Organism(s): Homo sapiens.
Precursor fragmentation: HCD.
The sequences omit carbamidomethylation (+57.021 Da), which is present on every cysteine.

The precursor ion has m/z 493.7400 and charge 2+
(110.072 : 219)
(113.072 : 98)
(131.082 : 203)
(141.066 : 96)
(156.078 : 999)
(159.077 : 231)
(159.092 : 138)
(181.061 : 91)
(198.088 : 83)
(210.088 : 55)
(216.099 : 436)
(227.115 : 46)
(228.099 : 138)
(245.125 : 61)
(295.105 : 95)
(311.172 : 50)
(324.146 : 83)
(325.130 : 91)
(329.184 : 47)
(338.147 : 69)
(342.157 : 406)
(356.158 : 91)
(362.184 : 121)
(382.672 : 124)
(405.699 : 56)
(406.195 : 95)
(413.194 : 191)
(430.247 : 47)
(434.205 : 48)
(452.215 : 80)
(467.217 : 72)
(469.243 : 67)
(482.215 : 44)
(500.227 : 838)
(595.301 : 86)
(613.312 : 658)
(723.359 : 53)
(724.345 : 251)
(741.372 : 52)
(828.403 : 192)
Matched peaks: imm. H 110.072, a2 131.082, b2-H2O 141.066, y1 156.078, b2 159.077, imm. W 159.092, int SQ-H2O 198.088, int SQ 216.099, b3-H2O 228.099, int SQL-H2O 311.172, y2-H2O 324.146, int SQL 329.184, y2 342.157, b4-H2O 356.158, y6-H2O++ 362.184, y7-H2O++ 405.699, y7-NH3++ 406.195, y3 413.194, b5-H2O 469.243, y4-H2O 482.215, y4 500.227, y5-H2O 595.301, y5 613.312, y6-H2O 723.359, y6-NH3 724.345, y6 741.372, y7 828.403
Proposed peptides:
  GTSQLSAWH (prob. 99%)
Modified residues: none | Molecular formula: C43H63N13O14 | Calculated mass: 985.4617 Da | Mass error: +3.8 ppm | Backbone bonds with an ion: 7 of 8 | Source protein: E3 ubiquitin-protein ligase RNF135 (RNF135, Q8IUD6) | Location: 353-361 | Taxon: Homo sapiens | Order not shown by the fragments: G1-T2